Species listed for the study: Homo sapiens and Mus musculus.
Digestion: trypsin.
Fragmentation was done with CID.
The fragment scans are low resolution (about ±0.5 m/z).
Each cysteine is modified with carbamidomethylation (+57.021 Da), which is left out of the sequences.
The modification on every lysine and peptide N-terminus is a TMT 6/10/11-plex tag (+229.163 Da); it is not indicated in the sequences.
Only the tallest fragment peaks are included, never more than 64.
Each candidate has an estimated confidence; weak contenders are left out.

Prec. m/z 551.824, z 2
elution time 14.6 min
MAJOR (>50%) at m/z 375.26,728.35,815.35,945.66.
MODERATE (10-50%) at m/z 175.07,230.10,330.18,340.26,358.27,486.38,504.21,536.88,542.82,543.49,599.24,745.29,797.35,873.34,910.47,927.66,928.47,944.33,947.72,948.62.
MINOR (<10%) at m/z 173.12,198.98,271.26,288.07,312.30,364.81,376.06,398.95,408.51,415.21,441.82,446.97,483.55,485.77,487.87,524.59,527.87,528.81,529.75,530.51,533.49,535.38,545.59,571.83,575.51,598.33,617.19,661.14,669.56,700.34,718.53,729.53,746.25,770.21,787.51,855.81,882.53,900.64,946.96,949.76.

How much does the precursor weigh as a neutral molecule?
The neutral mass is 1101.633 Da, from (m/z − 1.00728) × 2.

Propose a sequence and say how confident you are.
QGALESLR
Chance of being right: 99%

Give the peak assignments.
175.07 -> y1, 288.07 -> y2, 375.26 -> y3, 504.21 -> y4, 745.29 -> y7, 358.27 -> b1, 415.21 -> b2, 486.38 -> b3, 599.24 -> b4, 728.35 -> b5, 815.35 -> b6, 928.47 -> b7, 797.35 -> b6-H2O, 910.47 -> b7-H2O, 330.18 -> a1, 700.34 -> a5, 542.82 -> precursor-H2O^2+, 729.53 -> b5 iso1, 746.25 -> y7 iso1